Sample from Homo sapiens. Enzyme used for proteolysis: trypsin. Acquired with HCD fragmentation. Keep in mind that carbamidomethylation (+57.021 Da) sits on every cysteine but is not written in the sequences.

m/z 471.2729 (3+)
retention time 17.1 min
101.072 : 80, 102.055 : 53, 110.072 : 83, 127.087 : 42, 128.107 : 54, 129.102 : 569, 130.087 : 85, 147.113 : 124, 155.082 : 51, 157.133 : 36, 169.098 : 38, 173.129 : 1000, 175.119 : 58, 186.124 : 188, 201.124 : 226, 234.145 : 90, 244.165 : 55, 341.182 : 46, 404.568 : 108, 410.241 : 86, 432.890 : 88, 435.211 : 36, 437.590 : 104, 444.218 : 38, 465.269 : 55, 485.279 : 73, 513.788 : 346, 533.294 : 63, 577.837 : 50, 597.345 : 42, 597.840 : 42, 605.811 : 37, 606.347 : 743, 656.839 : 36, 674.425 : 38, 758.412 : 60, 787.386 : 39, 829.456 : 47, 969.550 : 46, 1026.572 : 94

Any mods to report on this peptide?
None.

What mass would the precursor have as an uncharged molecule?
Multiplying (m/z − 1.00728) by 3 gives a neutral mass of 1410.797 Da.

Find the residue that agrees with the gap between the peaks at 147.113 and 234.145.
Peak-to-peak difference 87.032; matches serine (S), residue mass 87.032.

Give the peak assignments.
imm Q (101.072), internal GP-CO (127.087), y1-H2O (129.102), y1-NH3 (130.087), y1 (147.113), internal GP (155.082), a2 (173.129), internal GK (186.124), b2 (201.124), y2 (234.145), y12+++ (404.568), y13+++ (437.590), parent-H2O+++ (465.269), y9++ (485.279), y10++ (513.788), b11++ (533.294), y11++ (577.837), y12-NH3++ (597.840), y12++ (606.347), y9 (969.550), y10 (1026.572)

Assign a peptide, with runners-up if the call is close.
#1 TVGKGPGSRPQISK | 0.99